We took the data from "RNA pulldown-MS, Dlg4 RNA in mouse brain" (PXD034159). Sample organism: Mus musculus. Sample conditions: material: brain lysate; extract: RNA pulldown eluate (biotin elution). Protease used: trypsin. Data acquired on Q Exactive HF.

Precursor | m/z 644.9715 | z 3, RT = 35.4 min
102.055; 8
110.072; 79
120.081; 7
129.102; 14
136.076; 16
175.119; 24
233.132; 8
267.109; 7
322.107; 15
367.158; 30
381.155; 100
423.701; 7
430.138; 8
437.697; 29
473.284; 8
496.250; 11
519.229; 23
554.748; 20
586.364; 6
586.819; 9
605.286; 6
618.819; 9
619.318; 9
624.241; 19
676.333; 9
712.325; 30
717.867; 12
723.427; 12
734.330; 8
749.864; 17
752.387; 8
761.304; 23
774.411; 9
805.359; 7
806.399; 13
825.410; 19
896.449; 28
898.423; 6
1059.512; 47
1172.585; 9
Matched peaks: 110.072 = imm. H | 120.081 = imm. F | 175.119 = y1 | 322.107 = b3 | 473.284 = y4 | 586.364 = y5 | 586.819 = y10-CH4SO(2+) | 618.819 = y10(2+) | 619.318 = y10(2+) M+1 | 676.333 = y11(2+) | 717.867 = y12-CH4SO(2+) | 723.427 = y6 | 749.864 = y12(2+) | 774.411 = y13-CH4SO(2+) | 806.399 = y13(2+)
Putative peptide: SSM[+15.9949]LFDTM[+15.9949]QHHLALNR
Match probability: 99%
PTMs: oxidation on M3 and oxidation on M8; Elemental formula: C81H129N25O26S2; Error: -2.9 ppm; Backbone bonds with an ion: 8 of 15; Taxon: Mus musculus; Observed mass: 1931.893 Da; Stretches of unproven order: S1-M3, T7-H10, A13-N15